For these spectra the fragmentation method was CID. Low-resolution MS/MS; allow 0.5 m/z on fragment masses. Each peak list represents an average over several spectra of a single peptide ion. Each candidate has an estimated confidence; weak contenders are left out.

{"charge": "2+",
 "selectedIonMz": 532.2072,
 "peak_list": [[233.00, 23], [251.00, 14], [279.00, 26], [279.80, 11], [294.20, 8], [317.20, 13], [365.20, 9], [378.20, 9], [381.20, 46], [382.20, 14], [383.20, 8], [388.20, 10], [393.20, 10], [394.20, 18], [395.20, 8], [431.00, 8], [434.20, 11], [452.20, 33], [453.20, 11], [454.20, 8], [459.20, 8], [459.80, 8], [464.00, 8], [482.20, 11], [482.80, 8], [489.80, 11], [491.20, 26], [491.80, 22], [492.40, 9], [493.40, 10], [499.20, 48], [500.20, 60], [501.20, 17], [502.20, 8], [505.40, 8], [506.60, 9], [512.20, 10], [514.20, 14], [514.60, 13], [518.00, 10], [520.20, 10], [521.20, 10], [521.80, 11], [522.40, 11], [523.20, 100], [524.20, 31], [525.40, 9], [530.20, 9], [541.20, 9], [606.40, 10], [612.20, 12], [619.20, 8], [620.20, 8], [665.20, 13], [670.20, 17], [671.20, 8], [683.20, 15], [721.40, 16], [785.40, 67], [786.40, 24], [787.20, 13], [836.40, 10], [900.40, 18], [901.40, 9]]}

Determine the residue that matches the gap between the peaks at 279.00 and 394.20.
The residue matching the gap of 115.20 is aspartate (D), residue mass 115.03.

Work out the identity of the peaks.
y2+ = 294.20, y3+ = 381.20, y4+ = 452.20, y6+ = 670.20, y7+ = 785.40, y8+ = 900.40, b2+ = 279.00, b3+ = 394.20, b4+ = 541.20, b5+ = 612.20, b6+ = 683.20, b6-H2O+ = 665.20, a2+ = 251.00, y3+ M+1 = 382.20, y4+ M+1 = 453.20, y6+ M+1 = 671.20, y7+ M+1 = 786.40, y8+ M+1 = 901.40

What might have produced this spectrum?
YDDM[Oxidation]AASM[Oxidation]K (99%)

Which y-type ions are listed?
y2, y3, y4, y6, y7 and y8.

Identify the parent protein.
14-3-3 protein beta/alpha-A (ywhaba, Q5PRD0), residues 19 to 27.

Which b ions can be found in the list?
b2, b3, b4, b5 and b6.